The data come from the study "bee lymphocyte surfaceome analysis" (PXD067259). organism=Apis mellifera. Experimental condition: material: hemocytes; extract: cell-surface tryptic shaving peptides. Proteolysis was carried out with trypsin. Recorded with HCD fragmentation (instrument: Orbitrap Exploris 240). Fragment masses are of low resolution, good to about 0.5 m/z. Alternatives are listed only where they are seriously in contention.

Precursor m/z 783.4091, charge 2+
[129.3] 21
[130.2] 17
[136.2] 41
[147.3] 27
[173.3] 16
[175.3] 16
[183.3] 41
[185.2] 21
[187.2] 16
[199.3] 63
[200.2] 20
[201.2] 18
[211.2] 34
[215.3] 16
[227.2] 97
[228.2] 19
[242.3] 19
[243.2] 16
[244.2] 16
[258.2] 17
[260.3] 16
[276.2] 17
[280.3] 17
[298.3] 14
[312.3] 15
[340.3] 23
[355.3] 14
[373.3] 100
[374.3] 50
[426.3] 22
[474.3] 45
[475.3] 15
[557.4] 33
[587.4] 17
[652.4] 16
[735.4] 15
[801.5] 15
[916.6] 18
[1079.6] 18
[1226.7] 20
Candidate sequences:
1. LPEFYDTIITPEK: almost certain, 99%
Molecular formula: C74H112N14O23 | Calculated mass: 1564.8025 Da | Precursor error: +0.7 ppm | Matched intensity: 47% | Bond coverage: 10 of 12 | Source protein: 39S ribosomal protein S30, mitochondrial (412984, A0A7M7R6M2) | Location: 113-125 | Organism: Apis mellifera | Neutral mass: 1564.804 Da | Residues whose order the peaks leave open: L1-P2, T7-I8
Identified fragments: 147.3 is y1+, 276.2 is y2+, 373.3 is y3+, 474.3 is y4+, 587.4 is y5+, 801.5 is y7+, 916.6 is y8+, 1079.6 is y9+, 1226.7 is y10+, 211.2 is b2+, 340.3 is b3+, 129.3 is y1-H2O+, 258.2 is y2-H2O+, 355.3 is y3-H2O+, 183.3 is a2+, 312.3 is a3+, 136.2 is immonium Y, 475.3 is y4+ M+1